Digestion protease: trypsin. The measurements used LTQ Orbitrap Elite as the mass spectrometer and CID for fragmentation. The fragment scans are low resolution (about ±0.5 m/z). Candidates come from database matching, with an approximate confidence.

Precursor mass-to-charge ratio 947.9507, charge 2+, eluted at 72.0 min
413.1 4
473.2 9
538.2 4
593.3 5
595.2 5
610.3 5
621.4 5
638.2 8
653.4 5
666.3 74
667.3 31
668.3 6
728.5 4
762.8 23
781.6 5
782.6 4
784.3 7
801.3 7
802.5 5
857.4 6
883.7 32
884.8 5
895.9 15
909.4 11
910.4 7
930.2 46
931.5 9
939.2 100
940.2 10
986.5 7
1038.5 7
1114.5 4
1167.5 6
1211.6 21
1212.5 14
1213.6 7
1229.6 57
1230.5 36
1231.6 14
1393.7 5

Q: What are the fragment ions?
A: 595.2 [y4] | 666.3 [y5 +A] | 909.4 [y7 +QD] | 1038.5 [y8 +E] | 1167.5 [y9 +E] | 762.8 [y12^2+ +ISR] | 883.7 [y14^2+ +LE] | 728.5 [b6] | 857.4 [b7 +E] | 986.5 [b8 +E] | 1114.5 [b9 +Q] | 1229.6 [b10 +D] | 653.4 [y10-H2O^2+] | 1393.7 [y11-NH3] | 1211.6 [b10-H2O] | 939.2 [parent-H2O^2+] | 667.3 [y5 iso1] | 910.4 [y7 iso1] | 1230.5 [b10 iso1]

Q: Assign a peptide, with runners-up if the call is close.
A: {"ELEISREEQDAWAYR": "firm"}